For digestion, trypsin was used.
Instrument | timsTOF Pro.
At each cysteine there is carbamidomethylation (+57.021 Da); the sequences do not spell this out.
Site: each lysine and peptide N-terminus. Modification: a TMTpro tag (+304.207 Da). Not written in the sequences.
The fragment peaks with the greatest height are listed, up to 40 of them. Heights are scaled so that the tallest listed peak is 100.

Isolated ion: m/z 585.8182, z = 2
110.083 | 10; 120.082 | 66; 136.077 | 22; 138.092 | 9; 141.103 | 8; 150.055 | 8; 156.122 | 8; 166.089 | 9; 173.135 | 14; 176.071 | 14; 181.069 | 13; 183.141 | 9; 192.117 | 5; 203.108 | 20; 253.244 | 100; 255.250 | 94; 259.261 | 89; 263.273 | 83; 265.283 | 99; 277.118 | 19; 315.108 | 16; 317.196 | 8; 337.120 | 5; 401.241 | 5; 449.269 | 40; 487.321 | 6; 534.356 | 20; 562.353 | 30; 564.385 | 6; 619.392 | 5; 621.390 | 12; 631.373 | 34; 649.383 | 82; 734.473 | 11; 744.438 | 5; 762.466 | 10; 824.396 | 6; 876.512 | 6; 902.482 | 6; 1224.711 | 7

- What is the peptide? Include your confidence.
  GSLSINEF
Confidence: high

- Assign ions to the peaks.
  120.082 Imm-F, 166.089 y1+, 277.118 y2-H2O+, 401.241 SLSI internal, 449.269 b2+, 534.356 a3+, 562.353 b3+, 621.390 a4+, 631.373 b4-H2O+, 649.383 b4+, 734.473 a5+, 762.466 b5+, 876.512 b6+